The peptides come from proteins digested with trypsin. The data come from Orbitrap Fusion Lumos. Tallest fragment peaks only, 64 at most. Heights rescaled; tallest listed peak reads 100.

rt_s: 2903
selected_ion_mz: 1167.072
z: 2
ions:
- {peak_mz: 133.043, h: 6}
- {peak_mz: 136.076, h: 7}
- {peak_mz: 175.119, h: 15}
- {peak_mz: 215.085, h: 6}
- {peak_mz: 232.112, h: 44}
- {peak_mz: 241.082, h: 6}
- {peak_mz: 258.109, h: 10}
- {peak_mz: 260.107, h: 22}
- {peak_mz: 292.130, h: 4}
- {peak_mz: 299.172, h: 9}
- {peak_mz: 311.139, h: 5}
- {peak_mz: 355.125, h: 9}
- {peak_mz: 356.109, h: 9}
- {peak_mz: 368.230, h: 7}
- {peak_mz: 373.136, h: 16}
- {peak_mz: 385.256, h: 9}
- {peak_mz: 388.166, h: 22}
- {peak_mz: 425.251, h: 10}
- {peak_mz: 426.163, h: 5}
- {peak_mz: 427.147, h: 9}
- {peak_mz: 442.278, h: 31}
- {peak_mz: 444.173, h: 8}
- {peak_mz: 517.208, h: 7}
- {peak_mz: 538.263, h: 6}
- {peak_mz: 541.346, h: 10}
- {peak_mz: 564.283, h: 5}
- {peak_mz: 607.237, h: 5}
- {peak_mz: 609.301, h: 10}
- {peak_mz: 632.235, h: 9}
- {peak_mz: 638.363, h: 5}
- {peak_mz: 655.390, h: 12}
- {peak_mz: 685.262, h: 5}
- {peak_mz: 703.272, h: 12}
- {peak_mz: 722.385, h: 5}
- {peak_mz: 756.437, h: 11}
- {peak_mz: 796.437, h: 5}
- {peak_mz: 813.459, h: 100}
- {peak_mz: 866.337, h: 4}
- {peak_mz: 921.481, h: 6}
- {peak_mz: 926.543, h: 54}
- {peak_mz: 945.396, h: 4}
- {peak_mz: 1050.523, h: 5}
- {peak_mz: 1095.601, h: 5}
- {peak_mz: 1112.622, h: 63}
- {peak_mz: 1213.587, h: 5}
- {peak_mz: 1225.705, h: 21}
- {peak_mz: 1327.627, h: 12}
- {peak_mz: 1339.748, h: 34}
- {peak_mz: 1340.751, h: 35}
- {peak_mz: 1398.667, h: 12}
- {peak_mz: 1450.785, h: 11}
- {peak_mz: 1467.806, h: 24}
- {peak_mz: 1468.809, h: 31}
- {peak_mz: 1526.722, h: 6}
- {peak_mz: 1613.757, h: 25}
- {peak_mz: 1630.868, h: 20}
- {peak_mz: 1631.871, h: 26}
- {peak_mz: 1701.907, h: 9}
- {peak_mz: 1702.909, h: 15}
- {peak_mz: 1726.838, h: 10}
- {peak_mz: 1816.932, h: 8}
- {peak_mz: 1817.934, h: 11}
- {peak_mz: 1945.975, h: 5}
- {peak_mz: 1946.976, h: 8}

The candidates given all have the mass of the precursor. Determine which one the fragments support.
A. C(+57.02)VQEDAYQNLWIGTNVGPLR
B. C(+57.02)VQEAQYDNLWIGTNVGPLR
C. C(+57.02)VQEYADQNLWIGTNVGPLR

A
Matches among the b and y ions: 22 for A, 16 for B and 18 for C.

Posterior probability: 99%
Interpreted peaks:
- 175.119: y1
- 385.256: y3
- 442.278: y4
- 541.346: y5
- 655.390: y6
- 756.437: y7
- 813.459: y8
- 926.543: y9
- 1112.622: y10
- 1225.705: y11
- 1339.748: y12
- 1467.806: y13
- 1630.868: y14
- 1701.907: y15
- 1816.932: y16
- 1945.975: y17
- 260.107: b2
- 388.166: b3
- 517.208: b4
- 632.235: b5
- 703.272: b6
- 866.337: b7
- 368.230: y3-NH3
- 425.251: y4-NH3
- 638.363: y6-NH3
- 796.437: y8-NH3
- 1095.601: y10-NH3
- 1450.785: y13-NH3
- 685.262: b6-H2O
- 133.043: a1
- 232.112: a2
- 258.109: QE internal
- 292.130: YQ internal
- 355.125: QED-H2O internal
- 373.136: QED internal
- 444.173: QEDA internal
- 136.076: imm(Y)
- 1340.751: y12 M+1
- 1468.809: y13 M+1
- 1631.871: y14 M+1
- 1702.909: y15 M+1
- 1817.934: y16 M+1
- 1946.976: y17 M+1
Apparently also in the isolation window: LGQFYISQANYEQALAAYER, charge 2, m/z 1168.07; its peaks: b3 299.172, y4 538.263, b5 609.301, b6 722.385, y8 921.481, y9 1050.523, y10 1213.587, y11 1327.627, y12 1398.667, y13 1526.722, b14 1613.757, b15 1726.838